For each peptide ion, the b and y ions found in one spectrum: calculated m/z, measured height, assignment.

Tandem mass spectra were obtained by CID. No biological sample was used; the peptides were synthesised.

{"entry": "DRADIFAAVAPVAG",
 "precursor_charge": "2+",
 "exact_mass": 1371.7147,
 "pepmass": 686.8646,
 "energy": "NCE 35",
 "mz_values": [343.1725, 414.2347, 458.1994, 480.2509, 513.3031, 564.2958, 571.2834, 584.3402, 613.8300, 629.3511, 649.3486, 655.3774, 718.3519, 789.3890, 802.4457, 860.4261, 959.4945, 1030.5316, 1226.6528],
 "intensity_values": [34, 63, 1, 7, 8, 16, 8, 10, 32, 4, 100, 16, 4, 10, 4, 12, 100, 82, 2],
 "annotation": ["b3+", "y5+", "b4+", "b9++", "y6+", "b11++", "b5+", "y7+", "b12++", "y13++", "b13++", "y8+", "b6+", "b7+", "y9+", "b8+", "b9+", "b10+", "b12+"]}

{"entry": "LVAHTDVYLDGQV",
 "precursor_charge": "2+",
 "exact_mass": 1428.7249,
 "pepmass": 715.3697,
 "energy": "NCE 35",
 "mz_values": [303.1663, 418.1932, 450.2347, 506.7767, 531.2773, 564.2902, 592.8010, 637.3304, 656.8303, 658.8277, 694.3406, 736.3988, 899.4622, 1009.4836, 1012.5462, 1127.5731, 1184.5946, 1217.5797],
 "intensity_values": [2, 4, 1, 3, 8, 14, 8, 3, 100, 4, 19, 14, 16, 1, 23, 13, 4, 1],
 "annotation": ["y3+", "y4+", "b8++", "b9++", "y5+", "b10++", "b11++", "b6+", "b12++", "y12++", "y6+", "b7+", "b8+", "y9+", "b9+", "b10+", "b11+", "y11+"]}

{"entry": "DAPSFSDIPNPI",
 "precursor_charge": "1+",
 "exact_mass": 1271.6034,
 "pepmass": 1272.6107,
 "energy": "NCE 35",
 "mz_values": [440.2504, 553.3344, 605.2566, 720.2835, 755.3934, 833.3676, 902.4618, 930.4203, 1044.4633, 1086.5466, 1141.5160, 1157.5837],
 "intensity_values": [28, 4, 2, 4, 3, 100, 3, 2, 27, 51, 7, 2],
 "annotation": ["y4+", "y5+", "b6+", "b7+", "y7+", "b8+", "y8+", "b9+", "b10+", "y10+", "b11+", "y11+"]}

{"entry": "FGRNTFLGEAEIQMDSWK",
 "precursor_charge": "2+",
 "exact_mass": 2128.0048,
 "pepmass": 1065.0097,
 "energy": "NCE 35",
 "mz_values": [333.1921, 361.1983, 420.2242, 475.2412, 511.7563, 535.2511, 547.2749, 554.2606, 576.2889, 611.7962, 618.7819, 647.2926, 666.2916, 668.3383, 723.3573, 732.3675, 777.3689, 794.3502, 797.8878, 827.8927, 836.4413, 855.4012, 884.9142, 893.4628, 898.9172, 907.4342, 962.9647, 991.9569, 1022.5054, 1036.4768, 1093.5425, 1107.5139, 1222.5851, 1236.5565, 1293.5780, 1335.6692, 1406.6620, 1463.7278, 1553.7305, 1594.7682, 1654.7781, 1709.7952, 1768.8210, 1796.8273, 1982.9065],
 "intensity_values": [6, 3, 32, 3, 15, 14, 1, 2, 6, 6, 3, 3, 20, 4, 100, 4, 26, 30, 5, 3, 35, 3, 3, 16, 6, 29, 11, 28, 64, 25, 22, 27, 62, 8, 33, 54, 13, 30, 7, 17, 5, 64, 5, 15, 6],
 "annotation": ["y2+", "b3+", "y3+", "b4+", "b9++", "y4+", "b10++", "y9++", "b5+", "b11++", "y10++", "y11++", "y5+", "b12++", "b6+", "b13++", "y13++", "y6+", "b14++", "y14++", "b7+", "b15++", "y15++", "b8+", "b16++", "y7+", "y16++", "b17++", "b9+", "y8+", "b10+", "y9+", "b11+", "y10+", "y11+", "b12+", "y12+", "b13+", "y13+", "b14+", "y14+", "b15+", "y15+", "b16+", "b17+"]}

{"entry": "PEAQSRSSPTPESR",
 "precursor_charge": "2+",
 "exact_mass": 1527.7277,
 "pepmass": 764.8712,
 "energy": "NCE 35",
 "mz_values": [227.1026, 262.1510, 387.1931, 426.1983, 430.7090, 470.7278, 488.2463, 513.2303, 521.2516, 552.2756, 589.2940, 616.3049, 634.2993, 651.8235, 669.3315, 677.8153, 686.3468, 716.3448, 756.3635, 773.3788, 843.3955, 860.4108, 940.4483, 1041.4960, 1231.6025, 1267.5913, 1302.6396, 1354.6233],
 "intensity_values": [2, 22, 2, 2, 2, 4, 9, 2, 4, 6, 4, 3, 7, 100, 14, 3, 21, 13, 60, 12, 3, 8, 2, 19, 2, 46, 1, 3],
 "annotation": ["b2+", "y2+", "y7++", "b4+", "y8++", "b9++", "y4+", "b5+", "b10++", "y10++", "y5+", "y11++", "b12++", "y12++", "b6+", "b13++", "y6+", "y13++", "b7+", "y7+", "b8+", "y8+", "b9+", "b10+", "y11+", "b12+", "y12+", "b13+"]}

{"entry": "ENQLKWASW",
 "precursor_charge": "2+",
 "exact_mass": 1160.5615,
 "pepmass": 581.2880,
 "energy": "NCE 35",
 "mz_values": [205.0972, 244.0928, 292.1292, 363.1663, 372.1514, 435.7271, 459.7452, 479.2431, 485.2354, 516.7667, 549.2456],
 "intensity_values": [68, 6, 100, 10, 9, 4, 9, 18, 28, 8, 79],
 "annotation": ["y1+", "b2+", "y2+", "y3+", "b3+", "b7++", "y7++", "b8++", "b4+", "y8++", "y4+"]}